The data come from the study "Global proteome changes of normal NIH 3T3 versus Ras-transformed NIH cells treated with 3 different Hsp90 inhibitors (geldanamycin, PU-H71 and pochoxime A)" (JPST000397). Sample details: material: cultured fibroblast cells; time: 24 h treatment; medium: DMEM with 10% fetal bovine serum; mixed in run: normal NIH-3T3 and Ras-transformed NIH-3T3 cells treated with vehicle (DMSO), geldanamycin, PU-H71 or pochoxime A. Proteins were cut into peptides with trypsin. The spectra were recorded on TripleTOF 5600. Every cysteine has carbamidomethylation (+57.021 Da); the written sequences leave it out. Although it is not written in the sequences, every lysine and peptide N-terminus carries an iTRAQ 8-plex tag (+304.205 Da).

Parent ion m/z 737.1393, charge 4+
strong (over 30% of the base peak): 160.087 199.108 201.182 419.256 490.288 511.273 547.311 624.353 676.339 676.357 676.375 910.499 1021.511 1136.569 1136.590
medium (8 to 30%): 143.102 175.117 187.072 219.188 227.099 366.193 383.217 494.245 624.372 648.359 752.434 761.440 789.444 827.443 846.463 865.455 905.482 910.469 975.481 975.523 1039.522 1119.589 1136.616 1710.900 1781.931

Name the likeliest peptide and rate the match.
NAGEIGEMKDGVPEGTQLQAHR (confidence 99%)

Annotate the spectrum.
y1 (175.117); int GE (187.072); y3-NH3 (366.193); y3 (383.217); b1 (419.256); b2 (490.288); y4-NH3 (494.245); y4 (511.273); b3 (547.311); y5 (624.353); a4 (648.359); b4 (676.357); b5 (789.444); b10++ (827.443); b6 (846.463); b12++ (905.482); y8 (910.499); b7 (975.523); y9-H2O (1021.511); y9 (1039.522); y10 (1136.590); b11 (1710.900)

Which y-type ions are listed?
y1, y3, y4, y5, y8, y9 and y10.

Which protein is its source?
Isoform 2 of Y-box-binding protein 3 (Ybx3, Q9JKB3-2), residues 183 to 204; the same sequence is also encoded elsewhere (other genes: 2).

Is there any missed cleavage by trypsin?
The number of missed sites is 1: after K9.

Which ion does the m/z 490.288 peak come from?
m/z 490.288 = b2; the first 2 residues (NA), charge 1+.